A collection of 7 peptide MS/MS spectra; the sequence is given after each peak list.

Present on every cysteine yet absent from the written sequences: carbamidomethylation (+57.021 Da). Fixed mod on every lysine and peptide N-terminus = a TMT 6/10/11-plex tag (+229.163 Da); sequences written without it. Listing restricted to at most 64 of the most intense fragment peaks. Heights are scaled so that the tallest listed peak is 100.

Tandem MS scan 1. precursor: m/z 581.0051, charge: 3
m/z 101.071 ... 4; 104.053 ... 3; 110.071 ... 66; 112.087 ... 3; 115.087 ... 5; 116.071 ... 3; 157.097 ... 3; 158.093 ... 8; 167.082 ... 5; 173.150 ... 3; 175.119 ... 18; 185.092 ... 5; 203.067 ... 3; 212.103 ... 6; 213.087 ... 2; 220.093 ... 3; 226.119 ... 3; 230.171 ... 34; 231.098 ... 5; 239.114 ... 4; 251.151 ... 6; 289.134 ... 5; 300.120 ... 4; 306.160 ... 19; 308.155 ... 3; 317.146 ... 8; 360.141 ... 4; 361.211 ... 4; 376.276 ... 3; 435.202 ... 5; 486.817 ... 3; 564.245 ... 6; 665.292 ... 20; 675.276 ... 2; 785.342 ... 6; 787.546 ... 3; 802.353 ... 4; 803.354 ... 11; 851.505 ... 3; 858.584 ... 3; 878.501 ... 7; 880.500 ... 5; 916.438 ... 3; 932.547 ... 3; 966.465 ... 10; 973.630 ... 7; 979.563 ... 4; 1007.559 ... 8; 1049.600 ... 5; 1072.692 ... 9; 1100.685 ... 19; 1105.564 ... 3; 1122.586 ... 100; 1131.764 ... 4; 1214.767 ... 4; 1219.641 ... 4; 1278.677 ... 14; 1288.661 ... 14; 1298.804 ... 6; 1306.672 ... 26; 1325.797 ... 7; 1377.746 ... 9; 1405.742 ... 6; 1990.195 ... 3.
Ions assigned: {"220.093": "y2 +NS", "317.146": "y3 +P", "787.546": "b3 +SLK", "858.584": "b4 +A", "486.817": "b5++ +N", "1100.685": "b6 +Q", "1325.797": "b8 +PQ", "203.067": "y2-NH3", "300.120": "y3-NH3", "1072.692": "a6", "101.071": "Imm-Q", "230.171": "cleaved tag"}
Proposed peptide: SLKANQPQVPNS
Certainty: probable, 90%
Modified residues: only the fixed ones | Order not shown by the fragments: S1-K3, P7-Q8, N11-S12

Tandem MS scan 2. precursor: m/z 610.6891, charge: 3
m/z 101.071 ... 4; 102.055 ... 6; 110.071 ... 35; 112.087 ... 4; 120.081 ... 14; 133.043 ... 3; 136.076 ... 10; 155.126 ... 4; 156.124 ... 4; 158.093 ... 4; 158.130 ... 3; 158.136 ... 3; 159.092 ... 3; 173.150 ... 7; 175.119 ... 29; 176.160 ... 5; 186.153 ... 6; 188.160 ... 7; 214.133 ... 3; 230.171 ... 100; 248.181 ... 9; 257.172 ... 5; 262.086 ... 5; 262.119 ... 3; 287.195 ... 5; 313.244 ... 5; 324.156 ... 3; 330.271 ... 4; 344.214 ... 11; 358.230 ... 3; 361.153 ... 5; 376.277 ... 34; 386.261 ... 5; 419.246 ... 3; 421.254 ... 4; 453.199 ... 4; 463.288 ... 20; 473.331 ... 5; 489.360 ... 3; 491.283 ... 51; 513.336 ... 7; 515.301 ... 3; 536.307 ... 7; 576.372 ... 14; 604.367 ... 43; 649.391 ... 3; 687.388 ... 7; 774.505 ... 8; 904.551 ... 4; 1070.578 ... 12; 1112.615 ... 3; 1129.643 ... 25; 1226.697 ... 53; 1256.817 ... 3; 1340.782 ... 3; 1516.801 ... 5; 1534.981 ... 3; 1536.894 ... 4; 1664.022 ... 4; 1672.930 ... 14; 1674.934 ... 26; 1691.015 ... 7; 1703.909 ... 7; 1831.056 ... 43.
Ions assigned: {"175.119": "y1 +R", "774.505": "y4 +IKE", "1129.643": "y7 +PEE", "1226.697": "y8 +P", "287.195": "b1 +G", "344.214": "b2 +G", "491.283": "b3 +F", "604.367": "b4 +L", "158.093": "y1-NH3", "1112.615": "y7-NH3", "463.288": "a3", "576.372": "a4", "324.156": "internal PPE", "453.199": "internal PPEE", "102.055": "Imm-E", "112.087": "Imm-R-NH3", "120.081": "Imm-F", "230.171": "cleaved tag"}
Proposed peptide: GGFLPPEEIKER
Certainty: confident, 99%
Modified residues: only the fixed ones | Order not shown by the fragments: P6-E8, I9-E11

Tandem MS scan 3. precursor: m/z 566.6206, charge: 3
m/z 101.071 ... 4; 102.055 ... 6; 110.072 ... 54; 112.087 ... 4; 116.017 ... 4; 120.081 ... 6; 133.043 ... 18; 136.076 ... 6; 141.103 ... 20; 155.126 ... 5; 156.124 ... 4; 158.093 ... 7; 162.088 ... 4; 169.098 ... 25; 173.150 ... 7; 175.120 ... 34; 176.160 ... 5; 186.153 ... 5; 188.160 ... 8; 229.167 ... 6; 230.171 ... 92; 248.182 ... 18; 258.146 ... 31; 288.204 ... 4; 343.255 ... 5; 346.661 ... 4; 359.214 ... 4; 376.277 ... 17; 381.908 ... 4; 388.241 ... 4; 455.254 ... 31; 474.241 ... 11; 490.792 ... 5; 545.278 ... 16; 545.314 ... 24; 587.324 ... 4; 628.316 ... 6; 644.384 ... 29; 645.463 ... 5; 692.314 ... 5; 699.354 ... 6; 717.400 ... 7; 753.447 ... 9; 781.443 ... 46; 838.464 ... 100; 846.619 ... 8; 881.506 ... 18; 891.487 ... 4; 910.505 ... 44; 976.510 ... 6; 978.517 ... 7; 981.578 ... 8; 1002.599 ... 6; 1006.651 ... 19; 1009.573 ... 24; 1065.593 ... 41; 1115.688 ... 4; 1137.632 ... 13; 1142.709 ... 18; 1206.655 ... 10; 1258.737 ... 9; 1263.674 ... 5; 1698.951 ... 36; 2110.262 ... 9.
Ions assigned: {"258.146": "y3 +PAA", "545.314": "b3 +SVE", "644.384": "b4 +V", "781.443": "b5 +H", "838.464": "b6 +G", "455.254": "b7++ +A", "1065.593": "b9 +VG", "891.487": "b7-H2O", "753.447": "a5", "102.055": "Imm-E", "110.072": "Imm-H", "133.043": "Imm-C(cam)", "230.171": "cleaved tag"}
Proposed peptide: SVEVHGAVGASGCPAA
Certainty: probable, 90%
Modified residues: only the fixed ones | Order not shown by the fragments: S1-E3, V8-G9, A10-C13, P14-A16

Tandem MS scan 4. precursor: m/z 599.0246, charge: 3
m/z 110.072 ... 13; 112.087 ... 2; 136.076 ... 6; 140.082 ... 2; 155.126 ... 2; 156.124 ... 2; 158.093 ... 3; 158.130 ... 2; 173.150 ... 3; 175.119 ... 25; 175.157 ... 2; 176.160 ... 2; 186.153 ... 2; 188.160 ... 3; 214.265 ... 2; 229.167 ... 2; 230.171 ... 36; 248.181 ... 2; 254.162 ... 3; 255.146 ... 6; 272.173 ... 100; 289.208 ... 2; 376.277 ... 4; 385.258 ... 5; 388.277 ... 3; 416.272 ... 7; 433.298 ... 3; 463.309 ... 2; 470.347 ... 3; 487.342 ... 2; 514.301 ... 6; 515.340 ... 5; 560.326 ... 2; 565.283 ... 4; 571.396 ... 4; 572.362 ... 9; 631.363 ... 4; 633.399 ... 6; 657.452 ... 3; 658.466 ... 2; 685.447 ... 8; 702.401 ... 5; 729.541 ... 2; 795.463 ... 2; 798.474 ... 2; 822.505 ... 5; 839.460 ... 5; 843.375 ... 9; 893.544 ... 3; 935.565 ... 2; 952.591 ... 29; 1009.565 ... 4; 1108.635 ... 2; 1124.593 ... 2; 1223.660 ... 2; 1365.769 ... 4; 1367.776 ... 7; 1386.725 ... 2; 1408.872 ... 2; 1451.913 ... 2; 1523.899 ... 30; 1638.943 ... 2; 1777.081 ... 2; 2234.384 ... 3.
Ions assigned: {"175.119": "y1 +R", "272.173": "y2 +P", "416.272": "b2 +SV", "515.340": "b3 +V", "572.362": "b4 +G", "685.447": "b5 +L", "822.505": "b6 +H", "893.544": "b7 +A", "1408.872": "b10 +ASK", "1523.899": "b11 +D", "158.093": "y1-NH3", "254.162": "y2-H2O", "255.146": "y2-NH3", "289.208": "a1", "388.277": "a2", "487.342": "a3", "657.452": "a5", "560.326": "internal SKD", "631.363": "internal ASKD", "110.072": "Imm-H", "112.087": "Imm-R-NH3", "230.171": "cleaved tag"}
Proposed peptide: SVVGLHAASKDPR
Certainty: confident, 99%
Modified residues: only the fixed ones | Order not shown by the fragments: S1-V2, A8-K10

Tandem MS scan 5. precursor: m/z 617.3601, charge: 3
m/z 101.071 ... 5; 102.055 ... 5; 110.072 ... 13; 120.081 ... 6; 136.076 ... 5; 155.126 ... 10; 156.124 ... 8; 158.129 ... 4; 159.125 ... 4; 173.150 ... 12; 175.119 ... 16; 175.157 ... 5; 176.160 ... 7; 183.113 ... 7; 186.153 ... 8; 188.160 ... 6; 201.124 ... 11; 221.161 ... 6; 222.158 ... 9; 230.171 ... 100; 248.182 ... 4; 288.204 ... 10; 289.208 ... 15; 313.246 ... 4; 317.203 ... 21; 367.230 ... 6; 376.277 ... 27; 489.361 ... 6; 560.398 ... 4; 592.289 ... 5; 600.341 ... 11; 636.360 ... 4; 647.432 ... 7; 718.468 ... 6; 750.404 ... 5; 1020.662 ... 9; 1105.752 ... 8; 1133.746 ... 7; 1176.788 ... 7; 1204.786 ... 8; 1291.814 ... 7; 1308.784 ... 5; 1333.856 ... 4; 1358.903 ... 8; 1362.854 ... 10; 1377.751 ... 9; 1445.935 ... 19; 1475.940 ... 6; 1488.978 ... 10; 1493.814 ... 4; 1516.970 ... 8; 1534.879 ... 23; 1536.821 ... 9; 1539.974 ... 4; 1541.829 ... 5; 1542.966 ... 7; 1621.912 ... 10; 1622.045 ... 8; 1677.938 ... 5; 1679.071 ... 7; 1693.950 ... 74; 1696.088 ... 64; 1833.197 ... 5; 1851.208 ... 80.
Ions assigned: {"376.277": "y1 +K", "636.360": "y3 +ME", "750.404": "y4 +N", "317.203": "b1 +S", "289.208": "a1", "102.055": "Imm-E", "230.171": "cleaved tag"}
Proposed peptide: SPESLKNMEK
Certainty: probable, 90%
Modified residues: only the fixed ones | Order not shown by the fragments: P2-K6, M8-E9

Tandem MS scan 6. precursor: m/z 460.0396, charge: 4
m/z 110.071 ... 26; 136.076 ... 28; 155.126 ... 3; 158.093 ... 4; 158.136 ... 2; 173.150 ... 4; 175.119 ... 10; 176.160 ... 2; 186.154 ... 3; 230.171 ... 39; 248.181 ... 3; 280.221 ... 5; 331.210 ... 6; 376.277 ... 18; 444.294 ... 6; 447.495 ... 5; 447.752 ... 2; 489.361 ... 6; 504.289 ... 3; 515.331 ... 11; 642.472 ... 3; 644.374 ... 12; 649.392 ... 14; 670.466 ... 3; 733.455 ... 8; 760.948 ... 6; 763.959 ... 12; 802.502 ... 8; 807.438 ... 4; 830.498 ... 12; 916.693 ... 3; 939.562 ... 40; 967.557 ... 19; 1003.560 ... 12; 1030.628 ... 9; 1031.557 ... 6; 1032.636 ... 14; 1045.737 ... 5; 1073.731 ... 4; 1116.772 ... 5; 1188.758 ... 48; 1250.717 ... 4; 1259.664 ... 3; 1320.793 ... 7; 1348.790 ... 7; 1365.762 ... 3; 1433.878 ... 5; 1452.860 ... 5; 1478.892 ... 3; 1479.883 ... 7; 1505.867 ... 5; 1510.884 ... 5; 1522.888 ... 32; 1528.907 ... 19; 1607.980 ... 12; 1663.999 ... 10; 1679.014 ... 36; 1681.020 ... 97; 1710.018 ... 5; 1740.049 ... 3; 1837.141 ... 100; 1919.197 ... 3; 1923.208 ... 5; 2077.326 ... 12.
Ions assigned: {"376.277": "y1 +K", "489.361": "y2 +L", "649.392": "y3 +C", "1250.717": "y6 +KED", "1073.731": "b3 +KKE", "1188.758": "b4 +D", "1348.790": "b5 +C", "916.693": "a2", "1045.737": "a3", "1320.793": "a5", "1837.141": "p", "230.171": "cleaved tag"}
Proposed peptide: KKEDCLK
Certainty: probable, 90%
Modified residues: only the fixed ones | Order not shown by the fragments: K2-E3

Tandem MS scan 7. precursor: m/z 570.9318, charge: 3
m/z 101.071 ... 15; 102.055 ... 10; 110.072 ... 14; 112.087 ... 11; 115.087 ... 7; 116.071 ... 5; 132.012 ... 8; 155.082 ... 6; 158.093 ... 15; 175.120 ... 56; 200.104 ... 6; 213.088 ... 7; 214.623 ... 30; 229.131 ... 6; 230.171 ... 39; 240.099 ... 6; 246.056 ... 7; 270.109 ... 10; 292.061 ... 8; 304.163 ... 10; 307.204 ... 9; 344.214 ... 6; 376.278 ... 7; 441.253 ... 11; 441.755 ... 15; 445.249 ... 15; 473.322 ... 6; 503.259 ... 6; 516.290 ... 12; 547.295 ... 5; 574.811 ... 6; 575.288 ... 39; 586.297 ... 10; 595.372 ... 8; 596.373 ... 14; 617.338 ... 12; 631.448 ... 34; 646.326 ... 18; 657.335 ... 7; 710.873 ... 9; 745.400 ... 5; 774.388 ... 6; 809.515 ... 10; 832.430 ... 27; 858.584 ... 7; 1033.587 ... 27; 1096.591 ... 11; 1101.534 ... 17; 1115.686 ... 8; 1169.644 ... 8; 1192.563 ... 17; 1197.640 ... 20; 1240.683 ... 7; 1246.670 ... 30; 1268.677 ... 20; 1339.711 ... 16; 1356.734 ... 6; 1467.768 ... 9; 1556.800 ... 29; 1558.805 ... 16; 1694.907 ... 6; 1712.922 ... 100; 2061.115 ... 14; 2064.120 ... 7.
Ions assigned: {"175.120": "y1 +R", "503.259": "y4 +EQA", "575.288": "b3 +DTE", "646.326": "b4 +A", "774.388": "b5 +Q", "158.093": "y1-NH3", "229.131": "y2-NH3", "586.297": "y5-CH4SO", "657.335": "y6-CH4SO", "547.295": "a3", "101.071": "Imm-Q", "102.055": "Imm-E", "112.087": "Imm-R-NH3", "230.171": "cleaved tag"}
Proposed peptide: DTEAQDTAM(+15.99)EQAR
Certainty: probable, 90%
Modified residues: oxidation on M9 | Order not shown by the fragments: D1-E3, D6-M9, E10-A12

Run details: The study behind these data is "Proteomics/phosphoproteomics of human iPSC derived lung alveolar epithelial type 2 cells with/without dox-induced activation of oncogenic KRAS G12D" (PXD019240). The sample analysed here came from Homo sapiens. Enzyme: trypsin. MS used: Q Exactive HF-X. Fragment m/z values are singly charged equivalents where a charge could be assigned, and as recorded otherwise.